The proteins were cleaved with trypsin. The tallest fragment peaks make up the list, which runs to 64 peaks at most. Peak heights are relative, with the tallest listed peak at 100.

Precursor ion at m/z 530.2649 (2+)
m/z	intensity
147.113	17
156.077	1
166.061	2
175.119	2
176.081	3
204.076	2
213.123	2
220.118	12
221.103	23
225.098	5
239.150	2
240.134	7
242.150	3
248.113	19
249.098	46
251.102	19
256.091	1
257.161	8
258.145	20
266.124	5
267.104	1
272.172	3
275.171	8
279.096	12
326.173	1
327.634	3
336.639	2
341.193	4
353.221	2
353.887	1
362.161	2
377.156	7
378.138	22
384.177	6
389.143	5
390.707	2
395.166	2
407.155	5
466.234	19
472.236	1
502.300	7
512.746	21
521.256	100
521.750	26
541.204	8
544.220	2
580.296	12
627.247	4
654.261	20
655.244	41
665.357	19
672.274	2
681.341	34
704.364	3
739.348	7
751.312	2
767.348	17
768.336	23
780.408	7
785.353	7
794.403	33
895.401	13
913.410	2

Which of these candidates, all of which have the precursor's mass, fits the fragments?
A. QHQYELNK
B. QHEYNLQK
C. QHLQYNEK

Chosen: B (QHEYNLQK).

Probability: 0.99
Annotated peaks:
147.113: y1
242.150: int. LQ
248.113: b2-H2O
249.098: b2-NH3
257.161: y2-H2O
258.145: y2-NH3
266.124: b2
275.171: y2
327.634: b5-H2O^2
336.639: b5^2
377.156: b3-H2O
378.138: b3-NH3
384.177: b6-H2O^2
389.143: int. EYN-H2O
395.166: b3
407.155: int. EYN
466.234: y7^2
502.300: y4
521.256: parent-H2O^2
521.750: parent-NH3^2
541.204: b4-NH3
654.261: b5-H2O
655.244: b5-NH3
665.357: y5
672.274: b5
767.348: b6-H2O
768.336: b6-NH3
785.353: b6
794.403: y6
895.401: b7-H2O
913.410: b7